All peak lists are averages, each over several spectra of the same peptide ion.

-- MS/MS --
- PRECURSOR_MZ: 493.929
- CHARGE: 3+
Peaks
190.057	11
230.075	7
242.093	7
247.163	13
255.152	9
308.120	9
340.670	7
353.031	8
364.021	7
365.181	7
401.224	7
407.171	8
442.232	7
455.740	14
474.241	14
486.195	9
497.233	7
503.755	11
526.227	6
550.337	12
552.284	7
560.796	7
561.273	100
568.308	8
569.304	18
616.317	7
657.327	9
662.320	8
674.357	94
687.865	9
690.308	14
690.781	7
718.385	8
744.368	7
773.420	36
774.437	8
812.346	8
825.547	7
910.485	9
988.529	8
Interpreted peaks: 474.241: y(4)+, 561.273: y(5)+ +S, 674.357: y(6)+ +L, 773.420: y(7)+ +V, 910.485: y(8)+ +H, 455.740: y(8)++, 569.304: y(10)++ +LN, 230.075: b(2)+ +DN, 503.755: b(9)++, 657.327: y(6)-NH3+, 560.796: y(10)-NH3++, 690.308: b(6)-NH3+, 988.529: b(9)-H2O+, 774.437: y(7)+ iso1
Peptide candidates:
- DNLLNHVLSAMPR 99%
Modified residues: none | Calculated mass: 1478.7664 Da | Explained intensity: 63% | Order not fixed by the main ion series: D1-N2, L4-N5, A10-R13

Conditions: The sample is from Zea mays. Fragmented using CID.